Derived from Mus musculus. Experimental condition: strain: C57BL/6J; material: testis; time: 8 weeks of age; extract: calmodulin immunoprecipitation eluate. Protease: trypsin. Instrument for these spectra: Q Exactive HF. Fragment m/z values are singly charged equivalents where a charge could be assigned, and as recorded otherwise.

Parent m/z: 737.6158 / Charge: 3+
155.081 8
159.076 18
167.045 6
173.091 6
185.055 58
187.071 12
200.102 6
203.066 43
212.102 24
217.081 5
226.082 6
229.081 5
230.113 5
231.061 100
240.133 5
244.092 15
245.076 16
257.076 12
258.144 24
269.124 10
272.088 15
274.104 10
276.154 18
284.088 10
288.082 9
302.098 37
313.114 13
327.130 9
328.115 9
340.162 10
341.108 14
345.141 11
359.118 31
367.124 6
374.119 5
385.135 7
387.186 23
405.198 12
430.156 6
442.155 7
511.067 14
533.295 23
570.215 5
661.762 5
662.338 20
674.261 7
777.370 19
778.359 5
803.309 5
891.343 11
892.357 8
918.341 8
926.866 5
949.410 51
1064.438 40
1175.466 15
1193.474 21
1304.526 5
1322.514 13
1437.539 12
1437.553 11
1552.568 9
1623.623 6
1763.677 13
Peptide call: DDAGAGTADDEEDGDDEKEEK (0.99)
Theoretical neutral mass: 2209.8255 Da
Share of listed intensity explained: 77%
Backbone bonds with an ion: 16 of 20
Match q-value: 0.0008
Protein's organism: Mus musculus
Marked peaks: y2+ = 276.15; y3+ = 405.20; y4+ = 533.30; y5+ = 662.34; y6+ = 777.37; y8+ = 949.41; y9+ = 1064.44; y10+ = 1193.47; y11+ = 1322.51; y11++ = 661.76; y12+ = 1437.55; y13+ = 1552.57; y14+ = 1623.62; y16++ = 891.34; y17++ = 926.87; b2+ = 231.06; b3+ = 302.10; b4+ = 359.12; b5+ = 430.16; y2-H2O+ = 258.14; y3-H2O+ = 387.19; y10-H2O+ = 1175.47; y11-H2O+ = 1304.53; y14-H2O++ = 803.31; y16-H2O+ = 1763.68; y17-NH3++ = 918.34; b3-H2O+ = 284.09; b4-H2O+ = 341.11; b7-H2O+ = 570.22; a2+ = 203.07; a3+ = 274.10; internal TA-H2O = 155.08; internal GT = 159.08; internal TA = 173.09; internal DA = 187.07; internal AGA = 200.10; internal AGT-H2O = 212.10; internal DE-CO = 217.08; internal AGT = 230.11; internal DAG = 244.09; internal DE = 245.08; internal DGD = 288.08; internal GTAD = 345.14; internal DEE = 374.12